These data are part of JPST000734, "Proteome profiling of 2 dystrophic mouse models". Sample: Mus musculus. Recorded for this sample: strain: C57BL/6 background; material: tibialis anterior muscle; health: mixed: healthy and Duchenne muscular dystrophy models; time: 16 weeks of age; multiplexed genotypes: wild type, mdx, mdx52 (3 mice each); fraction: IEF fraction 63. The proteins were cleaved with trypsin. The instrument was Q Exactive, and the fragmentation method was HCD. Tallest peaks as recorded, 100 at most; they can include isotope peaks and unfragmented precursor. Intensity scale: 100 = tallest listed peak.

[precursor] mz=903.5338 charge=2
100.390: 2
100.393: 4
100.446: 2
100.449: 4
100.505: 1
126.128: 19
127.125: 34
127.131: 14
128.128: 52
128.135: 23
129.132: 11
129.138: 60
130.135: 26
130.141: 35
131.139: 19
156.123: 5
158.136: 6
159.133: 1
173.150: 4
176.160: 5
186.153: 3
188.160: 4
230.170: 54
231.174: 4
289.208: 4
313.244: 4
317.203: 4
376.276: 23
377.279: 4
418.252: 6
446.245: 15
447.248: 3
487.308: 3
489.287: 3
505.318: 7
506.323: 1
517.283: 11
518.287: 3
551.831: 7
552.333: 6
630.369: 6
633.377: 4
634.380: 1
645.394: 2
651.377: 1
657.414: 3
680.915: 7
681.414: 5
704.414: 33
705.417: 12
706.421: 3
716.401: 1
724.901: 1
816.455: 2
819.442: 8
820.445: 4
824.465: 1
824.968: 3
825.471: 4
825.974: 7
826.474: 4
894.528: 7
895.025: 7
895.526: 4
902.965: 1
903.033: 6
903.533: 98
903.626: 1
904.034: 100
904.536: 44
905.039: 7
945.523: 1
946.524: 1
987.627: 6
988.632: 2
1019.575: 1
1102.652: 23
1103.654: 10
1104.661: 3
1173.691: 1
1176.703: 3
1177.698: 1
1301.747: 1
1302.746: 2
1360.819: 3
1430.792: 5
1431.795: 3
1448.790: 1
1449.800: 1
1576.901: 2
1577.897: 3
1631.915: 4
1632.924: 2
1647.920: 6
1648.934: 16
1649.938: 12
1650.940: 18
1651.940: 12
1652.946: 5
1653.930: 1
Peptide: (tmt)-SEALK(tmt)DAQEK(tmt)
Confidence: very high
Formula: C70[13C]12H139N16[15N]3O25; Cleavages seen: 9 of 9; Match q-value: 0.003; Observed mass: 1805.053 Da; Residues whose order the peaks leave open: none
Peak assignments:
mz,ion
376.276,y1
505.318,y2
633.377,y3
704.414,y4
819.442,y5
1176.703,y6
645.394,y7(2+)
1360.819,y8
680.915,y8(2+)
317.203,b1
446.245,b2
517.283,b3
630.369,b4
987.627,b5
1102.652,b6
551.831,b6(2+)
1173.691,b7
1301.747,b8
651.377,b8(2+)
1430.792,b9
487.308,y2-H2O
289.208,a1
418.252,a2
489.287,a3
894.528,parent-H2O(2+)
903.533,parent(2+)
657.414,int. ALK(tmt)D
230.170,cleaved tag
126.128,reporter ion
127.125,reporter ion
127.131,reporter ion
128.128,reporter ion
128.135,reporter ion
129.132,reporter ion
129.138,reporter ion
130.135,reporter ion
130.141,reporter ion
131.139,reporter ion
231.174,cleaved tag isotope
377.279,y1 isotope
447.248,b2 isotope
506.323,y2 isotope
518.287,b3 isotope
552.333,b6(2+) isotope
634.380,y3 isotope
681.414,y8(2+) isotope
705.417,y4 isotope
706.421,y4 2nd isotope
820.445,y5 isotope
895.025,parent-H2O(2+) isotope
895.526,parent-H2O(2+) 2nd isotope
904.034,parent(2+) isotope
904.536,parent(2+) 2nd isotope
905.039,parent(2+) 3rd isotope
988.632,b5 isotope
1103.654,b6 isotope
1104.661,b6 2nd isotope
1177.698,y6 isotope
1431.795,b9 isotope